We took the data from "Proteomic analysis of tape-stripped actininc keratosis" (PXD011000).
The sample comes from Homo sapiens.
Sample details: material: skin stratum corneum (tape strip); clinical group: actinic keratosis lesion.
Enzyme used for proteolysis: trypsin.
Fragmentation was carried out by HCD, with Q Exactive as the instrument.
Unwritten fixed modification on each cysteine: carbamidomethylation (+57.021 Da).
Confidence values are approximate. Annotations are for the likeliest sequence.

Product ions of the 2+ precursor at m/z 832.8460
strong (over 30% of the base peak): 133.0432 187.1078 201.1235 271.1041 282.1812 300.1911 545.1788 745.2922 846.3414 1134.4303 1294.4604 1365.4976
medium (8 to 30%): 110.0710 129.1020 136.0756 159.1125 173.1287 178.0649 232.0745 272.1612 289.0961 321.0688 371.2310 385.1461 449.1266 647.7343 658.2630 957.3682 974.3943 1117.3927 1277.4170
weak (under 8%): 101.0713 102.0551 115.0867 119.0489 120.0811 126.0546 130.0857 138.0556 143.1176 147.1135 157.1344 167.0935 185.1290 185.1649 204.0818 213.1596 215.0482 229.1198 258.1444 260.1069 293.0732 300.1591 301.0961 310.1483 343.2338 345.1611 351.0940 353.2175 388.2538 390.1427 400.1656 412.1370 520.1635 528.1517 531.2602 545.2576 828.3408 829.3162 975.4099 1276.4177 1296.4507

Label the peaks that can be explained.
271.1041  y2
385.1461  y3
545.1788  y4
658.2630  y5
745.2922  y6
846.3414  y7
974.3943  y8
1134.4303  y9
1294.4604  y10
647.7343  y10²⁺
1365.4976  y11
187.1078  b2
300.1911  b3
371.2310  b4
531.2602  b5
528.1517  y4-NH3
829.3162  y7-NH3
957.3682  y8-NH3
282.1812  b3-H2O
353.2175  b4-H2O
159.1125  a2
343.2338  a4
157.1344  internal-IA-CO
173.1287  internal-SI-CO
185.1290  internal-IA
201.1235  internal-SI
204.0818  internal-AC-CO
232.0745  internal-AC
272.1612  internal-SIA
289.0961  internal-CQ
293.0732  internal-CC-CO
321.0688  internal-CC
345.1611  internal-IAC
390.1427  internal-CQT
412.1370  internal-CNH
449.1266  internal-CCQ
520.1635  internal-ACCQ
101.0713  Q immonium
110.0710  H immonium
133.0432  C(cam) immonium

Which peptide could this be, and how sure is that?
VSIACCQTSLCNHD
Est. probability: 0.99